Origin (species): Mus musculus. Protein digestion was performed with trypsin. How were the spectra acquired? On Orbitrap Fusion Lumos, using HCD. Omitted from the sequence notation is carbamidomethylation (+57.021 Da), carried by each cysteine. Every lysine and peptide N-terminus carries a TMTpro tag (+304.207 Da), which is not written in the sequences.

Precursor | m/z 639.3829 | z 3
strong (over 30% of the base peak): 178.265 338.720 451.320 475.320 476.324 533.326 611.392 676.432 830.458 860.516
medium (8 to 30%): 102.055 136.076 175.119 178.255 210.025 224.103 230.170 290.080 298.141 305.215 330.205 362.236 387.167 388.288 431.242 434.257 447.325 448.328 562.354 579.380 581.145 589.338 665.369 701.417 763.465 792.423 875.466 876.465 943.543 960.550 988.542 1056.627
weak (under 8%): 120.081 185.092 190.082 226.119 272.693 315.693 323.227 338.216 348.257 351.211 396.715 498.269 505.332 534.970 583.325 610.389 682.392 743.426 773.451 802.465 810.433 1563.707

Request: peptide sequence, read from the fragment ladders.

Precursor m/z 639.3829, charge 3+, neutral mass 1915.127 Da.

y-ion series, C-terminus onward, starting at 19.018 (water plus a proton):
y1 451.320: +432.302 = K(+304.21)
y2 579.380: +128.060 = Q
y3 676.432: +97.052 = P
y4 763.465: +87.033 = S
y5 860.516: +97.051 = P
Gap between the last y ion and the whole peptide (MH+): 1055.62 = a gap, left open

b ladder, read from the N-terminal end, beginning with a proton (1.007):
b1 434.257: +433.250 = maybe E, after taking off the terminal +304.21
b2 533.326: +99.069 = V
b4 701.417: +168.091 = a mass that would fit A + P
b5 830.458: +129.041 = E
b6 943.543: +113.085 = L/I
b7 1056.627: +113.084 = L/I

The steps fix (433.250 Da)V(168.091 Da)ELLPSPQK, where a mass stands for residues that they leave open. Leu and Ile weigh the same, so both are written L.

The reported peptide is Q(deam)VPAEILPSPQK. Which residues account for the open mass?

433.250 Da is (tmtpro)-Q(deam), whose residues add up to 433.250.
168.091 Da is PA, whose residues add up to 168.090.
Total: 1915.128 Da calculated, 1915.127 Da from the precursor.

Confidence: firm
Peak labels: 102.055 [E immonium], 298.141 [internal PAE], 305.215 [tag ion], 330.205 [y3-NH3 2+], 338.720 [y3 2+], 434.257 [b1], 451.320 [y1], 505.332 [a2], 533.326 [b2], 562.354 [y2-NH3], 579.380 [y2], 676.432 [y3], 701.417 [b4], 763.465 [y4], 802.465 [a5], 830.458 [b5], 860.516 [y5], 943.543 [b6], 1056.627 [b7]